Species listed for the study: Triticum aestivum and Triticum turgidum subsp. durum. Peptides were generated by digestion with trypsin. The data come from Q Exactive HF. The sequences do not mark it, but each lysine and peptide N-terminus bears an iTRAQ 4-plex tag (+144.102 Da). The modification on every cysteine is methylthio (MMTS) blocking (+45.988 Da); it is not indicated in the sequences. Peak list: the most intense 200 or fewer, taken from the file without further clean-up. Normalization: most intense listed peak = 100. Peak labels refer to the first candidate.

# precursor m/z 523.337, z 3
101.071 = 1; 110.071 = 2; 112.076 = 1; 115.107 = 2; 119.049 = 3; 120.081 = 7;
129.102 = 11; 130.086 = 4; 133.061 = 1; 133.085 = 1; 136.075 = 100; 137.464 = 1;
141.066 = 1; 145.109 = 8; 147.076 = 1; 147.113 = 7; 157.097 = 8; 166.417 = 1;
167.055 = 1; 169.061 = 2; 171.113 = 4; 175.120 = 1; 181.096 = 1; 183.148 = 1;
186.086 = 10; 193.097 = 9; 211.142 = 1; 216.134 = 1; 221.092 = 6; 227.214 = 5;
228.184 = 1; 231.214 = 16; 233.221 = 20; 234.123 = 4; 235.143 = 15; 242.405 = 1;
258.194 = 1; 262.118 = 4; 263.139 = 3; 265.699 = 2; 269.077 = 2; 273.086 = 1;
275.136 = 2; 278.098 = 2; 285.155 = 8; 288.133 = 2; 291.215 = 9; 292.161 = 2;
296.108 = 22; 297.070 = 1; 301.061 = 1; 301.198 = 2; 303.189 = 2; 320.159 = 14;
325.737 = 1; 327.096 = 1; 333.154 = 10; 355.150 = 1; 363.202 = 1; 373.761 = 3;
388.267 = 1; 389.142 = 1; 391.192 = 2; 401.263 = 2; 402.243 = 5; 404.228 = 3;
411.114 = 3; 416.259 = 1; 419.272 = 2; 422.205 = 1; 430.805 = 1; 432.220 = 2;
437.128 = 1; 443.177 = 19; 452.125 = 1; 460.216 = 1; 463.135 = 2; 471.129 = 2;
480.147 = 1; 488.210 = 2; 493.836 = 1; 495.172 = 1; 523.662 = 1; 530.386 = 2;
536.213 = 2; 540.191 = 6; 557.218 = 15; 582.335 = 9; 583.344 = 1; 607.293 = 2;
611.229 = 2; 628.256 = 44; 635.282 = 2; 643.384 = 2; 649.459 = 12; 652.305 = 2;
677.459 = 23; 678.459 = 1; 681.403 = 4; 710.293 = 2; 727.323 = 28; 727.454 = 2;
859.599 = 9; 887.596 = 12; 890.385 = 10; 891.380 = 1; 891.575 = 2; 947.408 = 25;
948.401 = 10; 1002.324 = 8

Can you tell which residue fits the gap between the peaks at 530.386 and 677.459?
Observed difference: 147.073. Matching residue: phenylalanine (F). Residue mass: 147.068.

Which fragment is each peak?
Imm-Q	101.071
reporter ion	115.107
Imm-F	120.081
Imm-Y	136.075
tag ion	145.109
b1+	258.194
b2++	265.699
y1+	291.215
y2-H2O+	401.263
y2-NH3+	402.243
y2+	419.272
b6++	493.836
b2+	530.386
y3+	582.335
a3+	649.459
b3+	677.459
b3+ iso1	678.459
y4+	681.403
a5+	859.599
b5+	887.596

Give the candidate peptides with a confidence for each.
#1 IKFPLVYQK [99%]

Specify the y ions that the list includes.
y1, y2, y3 and y4.